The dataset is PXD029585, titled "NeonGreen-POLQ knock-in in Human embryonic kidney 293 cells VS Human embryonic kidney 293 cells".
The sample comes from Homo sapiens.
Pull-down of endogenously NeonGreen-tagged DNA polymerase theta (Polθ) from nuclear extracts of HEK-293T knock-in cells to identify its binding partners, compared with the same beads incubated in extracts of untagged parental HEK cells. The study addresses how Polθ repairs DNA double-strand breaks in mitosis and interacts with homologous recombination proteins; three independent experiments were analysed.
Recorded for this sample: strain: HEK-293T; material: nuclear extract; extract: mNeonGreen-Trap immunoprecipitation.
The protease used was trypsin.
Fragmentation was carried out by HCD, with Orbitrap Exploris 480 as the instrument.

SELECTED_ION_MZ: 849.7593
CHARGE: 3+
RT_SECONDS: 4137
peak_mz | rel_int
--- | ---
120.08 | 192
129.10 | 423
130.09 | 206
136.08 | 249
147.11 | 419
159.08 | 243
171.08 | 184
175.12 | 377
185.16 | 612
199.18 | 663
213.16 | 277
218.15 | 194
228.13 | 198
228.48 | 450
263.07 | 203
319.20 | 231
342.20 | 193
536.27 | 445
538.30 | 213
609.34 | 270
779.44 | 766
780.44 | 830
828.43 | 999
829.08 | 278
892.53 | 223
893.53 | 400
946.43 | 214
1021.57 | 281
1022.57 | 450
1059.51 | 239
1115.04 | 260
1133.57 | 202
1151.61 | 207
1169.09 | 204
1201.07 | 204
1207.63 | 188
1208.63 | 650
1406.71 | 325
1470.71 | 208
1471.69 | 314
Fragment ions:
m/z 147.11: y1 +K
m/z 218.15: y2 +A
m/z 319.20: y3 +T
m/z 946.43: b8
m/z 1059.51: b9 +L
m/z 1115.04: b19²⁺
m/z 1201.07: b21²⁺ +TA
m/z 129.10: y1-H2O
m/z 130.09: y1-NH3
m/z 828.43: y15-NH3²⁺
Leading candidate: M(+15.99)LAEREEALEEADELDRLVTAK
Conf.: 0.60
Measured neutral mass: 2546.256 Da